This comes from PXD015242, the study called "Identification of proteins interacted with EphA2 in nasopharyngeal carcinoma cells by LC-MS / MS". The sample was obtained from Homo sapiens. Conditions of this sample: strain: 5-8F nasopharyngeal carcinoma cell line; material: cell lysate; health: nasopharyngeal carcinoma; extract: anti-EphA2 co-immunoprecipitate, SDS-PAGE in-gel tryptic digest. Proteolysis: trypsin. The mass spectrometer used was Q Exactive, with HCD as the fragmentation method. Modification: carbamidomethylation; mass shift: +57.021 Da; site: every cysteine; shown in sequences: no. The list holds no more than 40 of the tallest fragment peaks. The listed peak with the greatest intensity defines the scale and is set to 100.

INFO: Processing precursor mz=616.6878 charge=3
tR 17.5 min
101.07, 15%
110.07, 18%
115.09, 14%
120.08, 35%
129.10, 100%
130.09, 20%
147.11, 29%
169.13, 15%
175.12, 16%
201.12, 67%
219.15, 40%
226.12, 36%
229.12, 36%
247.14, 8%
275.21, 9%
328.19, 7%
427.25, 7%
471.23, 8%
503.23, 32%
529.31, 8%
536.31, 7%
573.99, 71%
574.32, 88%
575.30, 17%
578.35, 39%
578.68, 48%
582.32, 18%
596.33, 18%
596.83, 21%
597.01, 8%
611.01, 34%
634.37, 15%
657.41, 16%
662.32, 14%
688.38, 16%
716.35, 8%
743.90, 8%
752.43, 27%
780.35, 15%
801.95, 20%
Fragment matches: 147.11: y(1) +K, 657.41: y(6), 578.35: y(15)^3+, 229.12: b(2) +DL, 328.19: b(3) +V, 596.33: b(10)^2+, 801.95: b(14)^2+, 129.10: y(1)-18, 130.09: y(1)-17, 752.43: y(13)-17^2+, 201.12: a(2), 611.01: precursor-17^3+, 578.68: y(15)^3+ isotope, 596.83: b(10)^2+ isotope
Call: DLVIERPRPDSRPAVK
Match confidence: highly likely, 90%
Could also be: none
Monoisotopic mass: 1847.0377 Da
Precursor mass error: +2.1 ppm
Share of listed intensity explained: 47%
Backbone bonds with an ion: 6 of 15
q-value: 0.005
Protein match: Protein PRRC2C (PRRC2C, Q9Y520)
Position in protein: 1145-1160
Neutral mass: 1847.042 Da
Order taken from the database: I4-D10, S11-A14